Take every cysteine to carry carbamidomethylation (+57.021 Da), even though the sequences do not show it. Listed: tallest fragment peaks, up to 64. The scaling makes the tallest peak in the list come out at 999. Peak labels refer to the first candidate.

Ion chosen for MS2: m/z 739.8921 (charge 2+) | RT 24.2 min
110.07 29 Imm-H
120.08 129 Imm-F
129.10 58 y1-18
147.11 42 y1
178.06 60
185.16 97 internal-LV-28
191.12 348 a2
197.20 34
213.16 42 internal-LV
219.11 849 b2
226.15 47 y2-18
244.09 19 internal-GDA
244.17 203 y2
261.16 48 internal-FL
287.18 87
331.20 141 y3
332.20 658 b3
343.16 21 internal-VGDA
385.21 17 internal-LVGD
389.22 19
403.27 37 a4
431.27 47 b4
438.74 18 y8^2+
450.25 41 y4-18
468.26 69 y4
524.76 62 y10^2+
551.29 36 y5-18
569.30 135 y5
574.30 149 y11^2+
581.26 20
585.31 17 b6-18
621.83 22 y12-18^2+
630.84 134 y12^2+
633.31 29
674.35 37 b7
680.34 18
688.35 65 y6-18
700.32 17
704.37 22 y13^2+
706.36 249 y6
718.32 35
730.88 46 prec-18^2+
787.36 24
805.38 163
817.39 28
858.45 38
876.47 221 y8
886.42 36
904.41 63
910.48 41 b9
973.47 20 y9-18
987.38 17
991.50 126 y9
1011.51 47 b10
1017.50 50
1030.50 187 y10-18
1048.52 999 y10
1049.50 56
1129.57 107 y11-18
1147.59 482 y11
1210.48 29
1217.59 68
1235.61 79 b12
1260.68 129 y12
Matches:
1) AFLVGDAVHTHSPK	almost certain
Modifications: none
Elemental formula: C67H103N19O19
Calculated monoisotopic mass: 1477.7678 Da
Share of listed intensity explained: 88%
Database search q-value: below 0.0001
From protein: Phenol 2-monooxygenase (SMACR_03046, A0A8S8ZU06)
Protein positions: 326-339
Taxon: Sordaria macrospora
Precursor neutral mass: 1477.770 Da

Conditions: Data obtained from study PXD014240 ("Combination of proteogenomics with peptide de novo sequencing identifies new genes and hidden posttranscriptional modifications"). The biological material was derived from Sordaria macrospora. Proteins were digested with trypsin.